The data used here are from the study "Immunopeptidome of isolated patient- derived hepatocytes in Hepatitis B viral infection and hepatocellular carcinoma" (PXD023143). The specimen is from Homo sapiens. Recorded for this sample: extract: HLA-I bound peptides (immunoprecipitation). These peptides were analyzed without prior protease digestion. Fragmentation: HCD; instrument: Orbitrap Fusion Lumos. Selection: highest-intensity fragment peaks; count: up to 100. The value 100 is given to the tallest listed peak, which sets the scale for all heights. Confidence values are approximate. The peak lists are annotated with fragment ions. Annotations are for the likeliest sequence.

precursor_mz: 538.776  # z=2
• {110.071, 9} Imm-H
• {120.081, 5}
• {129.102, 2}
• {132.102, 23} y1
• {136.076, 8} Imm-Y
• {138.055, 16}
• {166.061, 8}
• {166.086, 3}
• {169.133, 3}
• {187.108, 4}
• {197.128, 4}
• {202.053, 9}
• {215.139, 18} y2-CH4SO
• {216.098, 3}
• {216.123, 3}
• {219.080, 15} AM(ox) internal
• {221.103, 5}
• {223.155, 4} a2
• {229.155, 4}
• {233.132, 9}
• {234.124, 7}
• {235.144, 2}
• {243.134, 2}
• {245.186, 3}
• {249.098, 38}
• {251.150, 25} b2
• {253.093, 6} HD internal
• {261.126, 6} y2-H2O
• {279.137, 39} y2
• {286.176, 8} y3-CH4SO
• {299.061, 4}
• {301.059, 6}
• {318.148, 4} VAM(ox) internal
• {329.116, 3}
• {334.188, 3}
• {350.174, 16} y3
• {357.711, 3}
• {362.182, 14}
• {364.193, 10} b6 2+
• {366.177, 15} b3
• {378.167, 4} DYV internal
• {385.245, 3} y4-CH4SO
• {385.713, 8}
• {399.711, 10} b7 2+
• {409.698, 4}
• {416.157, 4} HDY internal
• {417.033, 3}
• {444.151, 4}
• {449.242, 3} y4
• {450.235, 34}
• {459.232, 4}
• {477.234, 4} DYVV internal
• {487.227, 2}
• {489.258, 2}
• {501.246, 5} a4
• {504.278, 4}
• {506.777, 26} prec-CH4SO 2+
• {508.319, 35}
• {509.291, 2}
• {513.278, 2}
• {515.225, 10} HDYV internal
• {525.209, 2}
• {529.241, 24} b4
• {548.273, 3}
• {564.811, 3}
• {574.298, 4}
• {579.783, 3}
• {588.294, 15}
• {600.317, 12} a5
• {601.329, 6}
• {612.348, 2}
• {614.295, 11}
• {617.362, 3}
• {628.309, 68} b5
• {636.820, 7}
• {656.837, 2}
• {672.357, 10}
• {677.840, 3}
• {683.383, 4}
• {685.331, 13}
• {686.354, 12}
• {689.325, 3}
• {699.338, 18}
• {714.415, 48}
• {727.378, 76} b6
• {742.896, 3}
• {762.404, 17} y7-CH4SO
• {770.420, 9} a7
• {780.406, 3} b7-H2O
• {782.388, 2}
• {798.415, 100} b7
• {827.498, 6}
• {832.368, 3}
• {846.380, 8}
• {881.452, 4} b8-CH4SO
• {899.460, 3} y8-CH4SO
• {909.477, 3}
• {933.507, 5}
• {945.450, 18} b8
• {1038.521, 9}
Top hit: IHDYVVAM(ox)L (confidence 99%)
PTMs: oxidation on M8
Molecular formula: C49H77N11O14S
Theoretical neutral mass: 1075.5372 Da
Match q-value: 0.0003
Protein: Sedoheptulokinase (SHPK, Q9UHJ6)
Location: 178-186
Organism: Homo sapiens
Neutral mass: 1075.537 Da